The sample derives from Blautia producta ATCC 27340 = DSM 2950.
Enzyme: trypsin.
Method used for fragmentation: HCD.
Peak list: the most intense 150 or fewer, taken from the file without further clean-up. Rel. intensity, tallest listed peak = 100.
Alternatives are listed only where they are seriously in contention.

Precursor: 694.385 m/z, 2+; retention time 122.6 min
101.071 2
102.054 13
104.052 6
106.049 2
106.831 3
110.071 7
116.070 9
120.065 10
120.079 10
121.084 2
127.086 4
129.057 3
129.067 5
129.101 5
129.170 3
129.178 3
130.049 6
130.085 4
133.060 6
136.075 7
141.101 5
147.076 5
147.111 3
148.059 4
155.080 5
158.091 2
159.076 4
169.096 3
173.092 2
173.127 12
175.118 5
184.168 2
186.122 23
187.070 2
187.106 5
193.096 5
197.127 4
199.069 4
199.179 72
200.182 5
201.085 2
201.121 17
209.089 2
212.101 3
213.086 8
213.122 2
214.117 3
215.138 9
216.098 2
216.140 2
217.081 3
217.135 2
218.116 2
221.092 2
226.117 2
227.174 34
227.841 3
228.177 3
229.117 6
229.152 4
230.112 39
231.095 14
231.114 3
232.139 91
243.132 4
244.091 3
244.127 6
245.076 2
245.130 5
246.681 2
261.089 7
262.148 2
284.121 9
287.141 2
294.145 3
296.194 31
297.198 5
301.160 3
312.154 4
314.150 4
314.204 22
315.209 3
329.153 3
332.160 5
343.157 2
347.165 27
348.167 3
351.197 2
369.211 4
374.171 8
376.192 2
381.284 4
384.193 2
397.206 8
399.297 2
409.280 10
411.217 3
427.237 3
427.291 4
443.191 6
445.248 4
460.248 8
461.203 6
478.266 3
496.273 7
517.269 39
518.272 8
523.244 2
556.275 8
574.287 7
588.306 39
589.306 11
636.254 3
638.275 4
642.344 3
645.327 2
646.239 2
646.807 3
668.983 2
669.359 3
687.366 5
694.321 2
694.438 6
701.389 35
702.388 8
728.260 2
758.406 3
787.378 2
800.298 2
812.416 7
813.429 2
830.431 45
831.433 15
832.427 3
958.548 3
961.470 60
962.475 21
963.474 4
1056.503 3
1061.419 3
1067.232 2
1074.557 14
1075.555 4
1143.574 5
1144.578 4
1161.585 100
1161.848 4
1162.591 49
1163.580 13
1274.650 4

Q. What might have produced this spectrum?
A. IISLMELAGLN[+0.9840]GR, secure

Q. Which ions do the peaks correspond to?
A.
102.054 → imm(E)
104.052 → imm(M)
158.091 → y1-NH3
173.127 → internal IS-CO
175.118 → y1
199.179 → a2
200.182 → a2 isotope
201.121 → internal IS
215.138 → internal EL-CO
216.140 → internal EL-CO isotope
217.135 → internal LM-CO
227.174 → b2
228.177 → b2 isotope
229.117 → internal LN[+0.9840]
232.139 → y2
243.132 → internal EL
245.130 → internal LM
261.089 → internal ME
296.194 → b3-H2O
297.198 → b3-H2O isotope
314.150 → internal SLM-H2O
314.204 → b3
315.209 → b3 isotope
329.153 → y3-H2O
332.160 → internal SLM
343.157 → internal GLN[+0.9840]G
347.165 → y3
348.167 → y3 isotope
351.197 → y7 2+
374.171 → internal LME
409.280 → b4-H2O
427.291 → b4
445.248 → internal ISLM
460.248 → y4
461.203 → internal SLME
517.269 → y5
518.272 → y5 isotope
588.306 → y6
589.306 → y6 isotope
669.359 → b6-H2O
687.366 → b6
701.389 → y7
702.388 → y7 isotope
812.416 → y8-H2O
830.431 → y8
831.433 → y8 isotope
961.470 → y9
962.475 → y9 isotope
963.474 → y9 2nd isotope
1074.557 → y10
1075.555 → y10 isotope
1143.574 → y11-H2O
1144.578 → y11-H2O isotope
1161.585 → y11
1162.591 → y11 isotope

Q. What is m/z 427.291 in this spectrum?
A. At m/z 427.291: b4, corresponding to the first 4 residues (IISL), charge 1+.

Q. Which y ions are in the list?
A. y1, y2, y3, y4, y5, y6, y7, y8, y9, y10 and y11.

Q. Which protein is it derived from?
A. Adenine phosphoribosyltransferase (apt, A0ABX6J8K2), residues 145 to 157.